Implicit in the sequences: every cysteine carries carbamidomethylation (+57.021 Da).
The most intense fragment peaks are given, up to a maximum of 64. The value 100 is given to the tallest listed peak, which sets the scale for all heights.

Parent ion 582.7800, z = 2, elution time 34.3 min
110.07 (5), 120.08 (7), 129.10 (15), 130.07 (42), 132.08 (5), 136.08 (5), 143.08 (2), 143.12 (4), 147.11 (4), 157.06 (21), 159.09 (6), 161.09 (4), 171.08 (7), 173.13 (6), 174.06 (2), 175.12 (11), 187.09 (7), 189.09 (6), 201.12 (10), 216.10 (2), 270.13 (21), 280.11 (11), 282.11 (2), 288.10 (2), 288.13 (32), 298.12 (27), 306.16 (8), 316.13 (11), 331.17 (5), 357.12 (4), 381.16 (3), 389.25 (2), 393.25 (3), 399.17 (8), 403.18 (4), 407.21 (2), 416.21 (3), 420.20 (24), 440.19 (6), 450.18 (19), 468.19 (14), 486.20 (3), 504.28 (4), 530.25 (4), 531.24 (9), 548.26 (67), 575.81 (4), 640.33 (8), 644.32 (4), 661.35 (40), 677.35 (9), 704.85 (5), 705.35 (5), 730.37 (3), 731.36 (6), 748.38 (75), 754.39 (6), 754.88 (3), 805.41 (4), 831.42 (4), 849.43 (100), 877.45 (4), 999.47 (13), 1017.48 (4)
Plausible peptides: {"EWTSLQNMR": "near certain, 99%"}
Monoisotopic mass: 1163.5393 Da
Precursor error: +5.2 ppm
Backbone bonds with an ion: 7 of 8
Precursor neutral mass: 1163.545 Da
Fragment matches: y7 = 849.43; y6 = 748.38; y4 = 548.26; y5 = 661.35; a2 = 288.13; b2-H2O = 298.12; y3 = 420.20; y1 = 175.12; b2 = 316.13; internal-SL = 201.12; y4-NH3 = 531.24; y2 = 306.16; b3-H2O = 399.17; internal-TS-H2O = 171.08; imm W = 159.09; y6-NH3 = 731.36; internal-SL-CO = 173.13; internal-TS = 189.09; y5(2+) = 331.17; y7-H2O = 831.42; y5-NH3 = 644.32; internal-TS-CO = 161.09; y4-H2O = 530.25; y3-NH3 = 403.18; b4-H2O = 486.20; y6-H2O = 730.37; y7-H2O(2+) = 416.21

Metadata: The sample material stems from Homo sapiens. Fragmentation technique: HCD.